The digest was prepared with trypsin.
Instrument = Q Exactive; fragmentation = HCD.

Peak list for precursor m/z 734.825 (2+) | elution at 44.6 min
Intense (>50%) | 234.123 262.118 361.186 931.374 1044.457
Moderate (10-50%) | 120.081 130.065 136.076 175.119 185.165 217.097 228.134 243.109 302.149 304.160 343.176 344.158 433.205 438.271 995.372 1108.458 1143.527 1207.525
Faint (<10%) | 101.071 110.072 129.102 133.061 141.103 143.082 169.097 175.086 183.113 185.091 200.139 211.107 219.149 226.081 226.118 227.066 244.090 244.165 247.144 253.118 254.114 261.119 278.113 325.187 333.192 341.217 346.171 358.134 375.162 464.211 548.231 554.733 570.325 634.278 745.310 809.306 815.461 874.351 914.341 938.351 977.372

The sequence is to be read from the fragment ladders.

The precursor appears at m/z 734.825 with charge 2+; its neutral mass is 1467.635 Da.

Here is the y series, read from the C-terminus and starting from water plus a proton (19.018):
y1 175.119: +156.101 = R
y2 304.160: +129.041 = E
y3 433.205: +129.045 = E
y4 548.231: +115.026 = D
y6 809.306: +261.075 = a gap (could be M(+15.99) + N, in either order)
y7 938.351: +129.045 = E
y8 995.372: +57.021 = G
y9 1108.458: +113.086 = L/I
y10 1207.525: +99.067 = V
Last y ion to whole peptide (MH+): 261.12 = a gap (could be F + N, in either order)

b-ion series, N-terminus onward, starting at 1.007 (a proton):
b2 262.118: +261.111 = a gap (could be F + N, in either order)
b3 361.186: +99.068 = V

Result: <gap 261.111>VLGE<gap 261.075>DEER, incomplete where a mass is shown. L is written for L/I.

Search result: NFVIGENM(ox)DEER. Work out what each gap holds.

The gap of 261.111 is NF, calculated 261.111.
The gap of 261.075 is NM(ox), calculated 261.078.
The peptide's calculated mass is 1467.630 Da.

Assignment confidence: very high
Peak annotations: immonium F = 120.081; y1 = 175.119; internal FV-CO = 219.149; internal EN-H2O = 226.081; a2 = 234.123; internal EN = 244.090; internal FV = 247.144; b2 = 262.118; y2 = 304.160; a3 = 333.192; b3-H2O = 343.176; b3-NH3 = 344.158; b3 = 361.186; y3 = 433.205; y4 = 548.231; y9(2+) = 554.733; y6-CH4SO = 745.310; y6 = 809.306; y7-CH4SO = 874.351; y8-CH4SO = 931.374; y7 = 938.351; y8 = 995.372; y9-CH4SO = 1044.457; y9 = 1108.458; y10-CH4SO = 1143.527; y10 = 1207.525